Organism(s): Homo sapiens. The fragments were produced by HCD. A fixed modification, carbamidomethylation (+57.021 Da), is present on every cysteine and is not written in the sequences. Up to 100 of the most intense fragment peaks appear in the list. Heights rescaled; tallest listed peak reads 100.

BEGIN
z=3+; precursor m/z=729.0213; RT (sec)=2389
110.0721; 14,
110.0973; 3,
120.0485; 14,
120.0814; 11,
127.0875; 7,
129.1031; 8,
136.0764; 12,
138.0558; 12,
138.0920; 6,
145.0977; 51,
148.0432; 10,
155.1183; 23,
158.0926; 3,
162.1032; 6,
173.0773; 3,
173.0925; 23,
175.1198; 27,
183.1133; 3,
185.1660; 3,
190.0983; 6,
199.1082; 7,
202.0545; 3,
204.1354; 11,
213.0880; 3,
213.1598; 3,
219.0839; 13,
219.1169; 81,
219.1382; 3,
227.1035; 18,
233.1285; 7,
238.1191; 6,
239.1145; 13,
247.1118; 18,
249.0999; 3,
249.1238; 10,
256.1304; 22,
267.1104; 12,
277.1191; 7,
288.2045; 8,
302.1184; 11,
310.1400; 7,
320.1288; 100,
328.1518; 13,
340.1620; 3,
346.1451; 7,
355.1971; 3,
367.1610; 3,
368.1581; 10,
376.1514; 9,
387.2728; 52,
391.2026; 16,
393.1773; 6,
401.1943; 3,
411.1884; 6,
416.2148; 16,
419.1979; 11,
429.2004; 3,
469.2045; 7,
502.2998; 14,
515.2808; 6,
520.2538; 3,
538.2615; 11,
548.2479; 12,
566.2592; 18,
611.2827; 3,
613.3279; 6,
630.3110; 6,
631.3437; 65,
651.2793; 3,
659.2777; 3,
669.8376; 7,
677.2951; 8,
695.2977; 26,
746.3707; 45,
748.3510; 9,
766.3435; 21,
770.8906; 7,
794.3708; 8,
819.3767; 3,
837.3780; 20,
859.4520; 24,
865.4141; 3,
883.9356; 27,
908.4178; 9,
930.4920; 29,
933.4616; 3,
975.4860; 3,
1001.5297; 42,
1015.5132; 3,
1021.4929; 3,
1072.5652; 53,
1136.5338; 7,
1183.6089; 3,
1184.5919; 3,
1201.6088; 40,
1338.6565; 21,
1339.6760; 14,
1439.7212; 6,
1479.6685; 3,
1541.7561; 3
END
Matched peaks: 110.0721 is immonium H, 145.0977 is a2+, 158.0926 is y1-NH3+, 173.0925 is b2+, 175.1198 is y1+, 185.1660 is int(VL-CO), 199.1082 is int(PE-CO), 213.1598 is int(VL), 219.1169 is int(M(ox)V-CO), 227.1035 is int(PE), 239.1145 is int(TH), 247.1118 is int(M(ox)V), 249.0999 is int(HE-H2O), 256.1304 is b3-CH4SO+, 267.1104 is int(HE), 288.2045 is y2+, 302.1184 is b3-H2O+, 310.1400 is int(PET-H2O), 320.1288 is b3+, 328.1518 is int(PET), 340.1620 is int(TTH), 355.1971 is b4-CH4SO+, 368.1581 is int(THE), 387.2728 is y3+, 391.2026 is a4+, 419.1979 is b4+, 429.2004 is int(PETT), 469.2045 is int(ETTH), 502.2998 is y4+, 548.2479 is b10-H2O++, 566.2592 is int(PETTH), 613.3279 is y5-H2O+, 631.3437 is y5+, 669.8376 is y12++, 695.2977 is int(PETTHE), 746.3707 is y6+, 770.8906 is y14++, 859.4520 is y7+, 883.9356 is y16++, 930.4920 is y8+, 933.4616 is y17++, 1001.5297 is y9+, 1072.5652 is y10+, 1183.6089 is y11-H2O+, 1184.5919 is y11-NH3+, 1201.6088 is y11+, 1439.7212 is y13+
Shortlist:
* TAM(ox)VPETTHEAAAIDEDVLR - 99%
Mods: oxidation on M3; Molecular formula: C91H149N25O35S; Error: +2.4 ppm; Protein: RING-type E3 ubiquitin-protein ligase PPIL2 (PPIL2, Q13356); Residues: 253-272; Organism: Homo sapiens; Neutral mass: 2184.042 Da